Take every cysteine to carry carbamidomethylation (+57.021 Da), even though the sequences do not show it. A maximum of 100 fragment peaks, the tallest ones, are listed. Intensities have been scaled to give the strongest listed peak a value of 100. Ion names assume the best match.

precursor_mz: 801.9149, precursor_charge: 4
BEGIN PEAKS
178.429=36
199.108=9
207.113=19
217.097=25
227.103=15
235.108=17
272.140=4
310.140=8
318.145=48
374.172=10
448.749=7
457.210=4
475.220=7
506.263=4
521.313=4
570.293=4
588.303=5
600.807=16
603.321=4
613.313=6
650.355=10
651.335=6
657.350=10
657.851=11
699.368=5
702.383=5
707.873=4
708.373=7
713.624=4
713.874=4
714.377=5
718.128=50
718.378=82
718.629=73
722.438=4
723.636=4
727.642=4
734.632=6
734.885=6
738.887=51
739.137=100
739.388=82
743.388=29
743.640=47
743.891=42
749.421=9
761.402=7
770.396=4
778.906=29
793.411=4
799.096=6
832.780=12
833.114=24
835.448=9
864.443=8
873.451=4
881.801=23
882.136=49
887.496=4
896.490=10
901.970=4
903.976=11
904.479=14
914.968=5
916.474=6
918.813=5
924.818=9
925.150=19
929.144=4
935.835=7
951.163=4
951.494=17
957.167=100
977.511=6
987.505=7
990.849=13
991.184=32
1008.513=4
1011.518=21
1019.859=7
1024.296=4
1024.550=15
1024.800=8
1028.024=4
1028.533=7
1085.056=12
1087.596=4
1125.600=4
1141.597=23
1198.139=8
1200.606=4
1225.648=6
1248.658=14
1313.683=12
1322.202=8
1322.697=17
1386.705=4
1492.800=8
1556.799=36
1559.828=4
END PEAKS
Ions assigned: 521.313 is y_4 | 650.355 is y_5 | 749.421 is y_6 | 896.490 is y_7 | 448.749 is y_7^2 | 1011.518 is y_8 | 506.263 is y_8^2 | 1225.648 is y_10 | 1556.799 is y_13 | 778.906 is y_13^2 | 835.448 is y_14^2 | 903.976 is y_15^2 | 977.511 is y_16^2 | 1085.056 is y_18^2 | 1141.597 is y_19^2 | 761.402 is y_19^3 | 1198.139 is y_20^2 | 799.096 is y_20^3 | 1248.658 is y_21^2 | 832.780 is y_21^3 | 1322.202 is y_22^2 | 881.801 is y_22^3 | 924.818 is y_23^3 | 957.167 is y_24^3 | 718.128 is y_24^4 | 990.849 is y_25^3 | 743.388 is y_25^4 | 1019.859 is y_26^3 | 235.108 is b_2 | 873.451 is b_15^2 | 1492.800 is y_13-64 | 770.396 is y_13-17^2 | 1313.683 is y_22-17^2 | 217.097 is b_2-18 | 318.145 is b_3-18 | 864.443 is b_15-18^2 | 207.113 is a_2 | 374.172 is PEF internal | 475.220 is TPEF internal | 588.303 is PEFTI internal | 718.378 is y_24^4 iso1 | 718.629 is y_24^4 iso2 | 743.640 is y_25^4 iso1 | 743.891 is y_25^4 iso2 | 833.114 is y_21^3 iso1 | 882.136 is y_22^3 iso1 | 904.479 is y_15^2 iso1 | 925.150 is y_23^3 iso1 | 991.184 is y_25^3 iso1 | 1322.697 is y_22^2 iso1
Candidate peptides:
  FSTPEFTILNTFHIPSFTIDFVEM(+15.99)KVK 0.99
Mods: oxidation on M24
Molecular formula: C152H226N32O42S
Explained intensity: 65%
Bond coverage: 20 of 26
Source protein: Apolipoprotein B-100 (APOB, P04114)
Taxon: Homo sapiens
Precursor neutral mass: 3203.630 Da
Order taken from the database: N10-T11, S16-F17, T18-I19, M24-K27

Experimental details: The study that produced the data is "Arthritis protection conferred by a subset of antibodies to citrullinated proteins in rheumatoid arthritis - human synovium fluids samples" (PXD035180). The sample originates from Homo sapiens. Sample conditions: material: synovial fluid, immunoprecipitated; clinical group: rheumatoid arthritis. Digestion was done with trypsin. Setup: Orbitrap Fusion Lumos, HCD.